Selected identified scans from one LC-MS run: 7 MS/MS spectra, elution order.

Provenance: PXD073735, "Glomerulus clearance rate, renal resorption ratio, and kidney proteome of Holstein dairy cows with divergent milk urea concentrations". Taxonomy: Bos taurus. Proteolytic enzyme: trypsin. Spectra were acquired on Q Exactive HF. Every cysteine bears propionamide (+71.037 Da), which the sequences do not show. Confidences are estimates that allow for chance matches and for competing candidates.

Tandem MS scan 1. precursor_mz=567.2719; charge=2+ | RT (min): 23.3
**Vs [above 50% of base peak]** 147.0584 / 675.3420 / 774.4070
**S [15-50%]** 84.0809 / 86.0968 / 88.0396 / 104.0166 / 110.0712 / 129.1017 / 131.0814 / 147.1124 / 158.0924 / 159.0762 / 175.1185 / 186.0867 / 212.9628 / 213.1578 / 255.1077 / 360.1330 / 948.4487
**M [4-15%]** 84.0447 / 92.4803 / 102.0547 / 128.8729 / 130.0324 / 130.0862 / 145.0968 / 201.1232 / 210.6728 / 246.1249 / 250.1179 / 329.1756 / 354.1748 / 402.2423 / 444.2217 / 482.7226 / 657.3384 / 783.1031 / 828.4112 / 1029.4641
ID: NACVGTDLNR
Confidence: secure, 99%
Other possibilities: none
Theoretical neutral mass: 1132.5295 Da; Source protein: Carboxypeptidase B2 (CPB2, Q2KIG3); Order taken from the database: N1-A2, G5-D7, L8-N9
Annotation: 86.0968 (L/I immonium) | 88.0396 (D immonium) | 131.0814 (internal GT-CO) | 158.0924 (a2) | 159.0762 (internal GT) | 175.1185 (y1) | 186.0867 (b2) | 360.1330 (b3) | 402.2423 (y3) | 675.3420 (y6) | 774.4070 (y7) | 948.4487 (y8)

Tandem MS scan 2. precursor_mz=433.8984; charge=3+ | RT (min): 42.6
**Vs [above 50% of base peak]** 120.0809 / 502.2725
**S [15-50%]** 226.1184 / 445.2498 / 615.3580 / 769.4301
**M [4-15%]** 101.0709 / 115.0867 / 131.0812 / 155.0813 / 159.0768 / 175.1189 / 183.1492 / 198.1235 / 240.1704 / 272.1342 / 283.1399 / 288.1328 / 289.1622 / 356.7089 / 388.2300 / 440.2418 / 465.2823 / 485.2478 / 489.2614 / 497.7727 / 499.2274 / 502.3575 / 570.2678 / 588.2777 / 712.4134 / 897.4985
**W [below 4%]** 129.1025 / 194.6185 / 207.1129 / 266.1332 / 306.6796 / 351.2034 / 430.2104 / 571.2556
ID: ASFPQGPIGGVNR
Confidence: secure, 99%
Other possibilities: none
Theoretical neutral mass: 1298.6731 Da; Source protein: Acyl-protein thioesterase 1 (LYPLA1, Q3MHR0); Order taken from the database: A1-S2
Annotation: 101.0709 (Q immonium) | 120.0809 (F immonium) | 131.0812 (a2) | 155.0813 (internal GP) | 159.0768 (b2) | 175.1189 (y1) | 194.6185 (y3++) | 198.1235 (internal PQ-CO) | 226.1184 (internal PQ) | 272.1342 (y2-NH3) | 283.1399 (internal PQG) | 288.1328 (b3-H2O) | 289.1622 (y2) | 356.7089 (y7++) | 388.2300 (y3) | 430.2104 (internal FPQG) | 445.2498 (y4) | 485.2478 (y5-NH3) | 489.2614 (y10-NH3++) | 497.7727 (y10++) | 502.2725 (y5) | 570.2678 (b6-H2O) | 571.2556 (b6-NH3) | 588.2777 (b6) | 615.3580 (y6) | 712.4134 (y7) | 769.4301 (y8) | 897.4985 (y9)

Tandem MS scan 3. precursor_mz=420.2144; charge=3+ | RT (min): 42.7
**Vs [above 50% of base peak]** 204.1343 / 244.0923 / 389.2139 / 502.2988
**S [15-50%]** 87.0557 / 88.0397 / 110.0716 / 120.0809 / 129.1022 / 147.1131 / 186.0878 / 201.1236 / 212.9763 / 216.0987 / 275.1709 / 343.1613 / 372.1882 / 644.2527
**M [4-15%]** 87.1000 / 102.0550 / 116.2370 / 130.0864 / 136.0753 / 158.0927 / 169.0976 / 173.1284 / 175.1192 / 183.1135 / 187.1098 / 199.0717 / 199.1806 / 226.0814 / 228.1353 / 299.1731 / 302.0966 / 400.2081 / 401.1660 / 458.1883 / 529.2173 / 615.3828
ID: NEVDADLINAGK
Confidence: secure, 99%
Other possibilities: none
Theoretical neutral mass: 1257.6201 Da; Source protein: Succinyl-CoA:3-ketoacid-coenzyme A transferase (OXCT1, A0A3Q1LIX4); Order taken from the database: N1-E2, A5-D6
Annotation: 87.0557 (a1) | 88.0397 (D immonium) | 102.0550 (E immonium) | 129.1022 (y1-H2O) | 130.0864 (y1-NH3) | 147.1131 (y1) | 158.0927 (internal NA-CO) | 186.0878 (internal NA) | 187.1098 (y2-NH3) | 204.1343 (y2) | 216.0987 (a2) | 226.0814 (b2-H2O) | 228.1353 (internal IN) | 244.0923 (b2) | 275.1709 (y3) | 299.1731 (internal INA) | 302.0966 (internal DAD) | 343.1613 (b3) | 372.1882 (y4-NH3) | 389.2139 (y4) | 401.1660 (internal VDAD) | 458.1883 (b4) | 502.2988 (y5) | 615.3828 (y6) | 644.2527 (b6)

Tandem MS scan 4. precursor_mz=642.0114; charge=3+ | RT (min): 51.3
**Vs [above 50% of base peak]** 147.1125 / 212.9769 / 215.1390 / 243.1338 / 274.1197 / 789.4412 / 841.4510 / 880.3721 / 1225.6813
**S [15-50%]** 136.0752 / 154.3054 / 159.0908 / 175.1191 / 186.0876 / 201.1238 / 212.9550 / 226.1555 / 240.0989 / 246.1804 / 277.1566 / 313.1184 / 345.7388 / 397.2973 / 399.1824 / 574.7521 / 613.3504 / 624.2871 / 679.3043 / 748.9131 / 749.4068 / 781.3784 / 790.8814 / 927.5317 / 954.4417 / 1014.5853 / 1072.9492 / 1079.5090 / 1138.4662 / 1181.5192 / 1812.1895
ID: LEGQGDVPNPKPFIADVK
Confidence: probable, 90%
Other possibilities: none
Theoretical neutral mass: 1923.0102 Da; Source protein: Protein SGT1 homolog (SUGT1, Q2KIK0); Order taken from the database: L1-E2, G3-Q4, G5-V7, P8-N9, P10-K11, P12-D16
Annotation: 147.1125 (y1) | 215.1390 (a2) | 243.1338 (b2) | 246.1804 (y2) | 613.3504 (y11++) | 748.9131 (y14++) | 789.4412 (y7) | 841.4510 (y16++) | 1014.5853 (y9) | 1225.6813 (y11)

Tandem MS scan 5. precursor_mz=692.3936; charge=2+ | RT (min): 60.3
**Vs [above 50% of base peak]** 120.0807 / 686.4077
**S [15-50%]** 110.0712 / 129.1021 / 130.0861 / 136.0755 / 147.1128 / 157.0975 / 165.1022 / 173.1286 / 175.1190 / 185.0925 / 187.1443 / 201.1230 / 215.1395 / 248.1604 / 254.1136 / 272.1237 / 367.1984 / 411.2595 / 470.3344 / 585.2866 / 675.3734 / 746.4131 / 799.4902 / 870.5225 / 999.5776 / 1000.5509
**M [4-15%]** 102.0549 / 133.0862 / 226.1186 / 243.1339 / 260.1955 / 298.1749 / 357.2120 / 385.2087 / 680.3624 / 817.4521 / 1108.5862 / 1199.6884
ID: PSSIEAIPSIIEK
Confidence: probable, 90%
Other possibilities: none
Theoretical neutral mass: 1382.7657 Da; Order taken from the database: P1-S2, P8-E12
Annotation: 102.0549 (E immonium) | 129.1021 (y1-H2O) | 130.0861 (y1-NH3) | 147.1128 (y1) | 157.0975 (a2) | 173.1286 (internal SI-CO) | 185.0925 (b2) | 201.1230 (internal SI) | 215.1395 (internal IE-CO) | 243.1339 (internal IE) | 254.1136 (b3-H2O) | 272.1237 (b3) | 298.1749 (internal IPS) | 357.2120 (a4) | 367.1984 (b4-H2O) | 385.2087 (b4) | 411.2595 (internal IPSI) | 585.2866 (b6) | 680.3624 (b7-H2O) | 686.4077 (y6) | 799.4902 (y7) | 870.5225 (y8) | 999.5776 (y9) | 1199.6884 (y11)

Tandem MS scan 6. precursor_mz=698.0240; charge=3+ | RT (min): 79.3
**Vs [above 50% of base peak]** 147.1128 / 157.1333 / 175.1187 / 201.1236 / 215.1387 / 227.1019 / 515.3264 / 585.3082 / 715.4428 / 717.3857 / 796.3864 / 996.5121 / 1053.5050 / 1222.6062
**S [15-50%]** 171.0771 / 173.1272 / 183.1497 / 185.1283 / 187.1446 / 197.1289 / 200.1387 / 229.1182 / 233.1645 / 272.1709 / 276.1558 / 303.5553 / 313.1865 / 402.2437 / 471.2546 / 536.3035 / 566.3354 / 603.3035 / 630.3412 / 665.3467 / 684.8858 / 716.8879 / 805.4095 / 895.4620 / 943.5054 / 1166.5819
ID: ALQGTIAQSPETVMEFLEK
Confidence: secure, 99%
Other possibilities: none
Theoretical neutral mass: 2091.0558 Da; Source protein: Mitochondrial intermediate peptidase (MIPEP, A0AAA9SQY1); Order taken from the database: A1-L2, G4-T5, I6-S9, P10-E11, F16-L17
Annotation: 147.1128 (y1) | 157.1333 (a2) | 185.1283 (b2) | 276.1558 (y2) | 313.1865 (b3) | 471.2546 (b5) | 536.3035 (y4) | 566.3354 (b6-H2O) | 603.3035 (y10-NH3++) | 665.3467 (y5) | 796.3864 (y6) | 895.4620 (y7) | 996.5121 (y8) | 1222.6062 (y10)

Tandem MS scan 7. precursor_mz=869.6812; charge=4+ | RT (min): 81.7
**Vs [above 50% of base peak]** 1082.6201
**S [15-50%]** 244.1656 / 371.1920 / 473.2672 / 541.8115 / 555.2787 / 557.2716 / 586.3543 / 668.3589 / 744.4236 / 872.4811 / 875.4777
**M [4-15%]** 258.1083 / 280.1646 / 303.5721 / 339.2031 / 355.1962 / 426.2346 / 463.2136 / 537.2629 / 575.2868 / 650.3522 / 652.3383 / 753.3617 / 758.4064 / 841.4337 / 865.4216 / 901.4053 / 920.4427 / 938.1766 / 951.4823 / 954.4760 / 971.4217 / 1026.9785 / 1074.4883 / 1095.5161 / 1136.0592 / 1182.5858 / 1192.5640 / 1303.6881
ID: GFSPSVDWDTVDFDSAPSIQELPIQSAITQPK
Confidence: probable, 90%
Other possibilities: none
Theoretical neutral mass: 3474.6831 Da; Source protein: Sulfite oxidase, mitochondrial (SUOX, Q3MHX0); Order taken from the database: G1-V6, D7-A16, P17-L22, P23-I24, S26-A27, T29-Q30, P31-K32
Annotation: 244.1656 (y2) | 258.1083 (internal QE) | 339.2031 (internal PIQ) | 355.1962 (y3-NH3) | 371.1920 (internal IQE) | 426.2346 (internal PSIQ) | 473.2672 (y4) | 541.8115 (y10++) | 555.2787 (internal PSIQE) | 557.2716 (b6-H2O) | 575.2868 (b6) | 586.3543 (y5) | 668.3589 (internal PSIQEL) | 744.4236 (y7) | 865.4216 (prec-NH3++++) | 872.4811 (y8) | 875.4777 (y16++) | 1082.6201 (y10)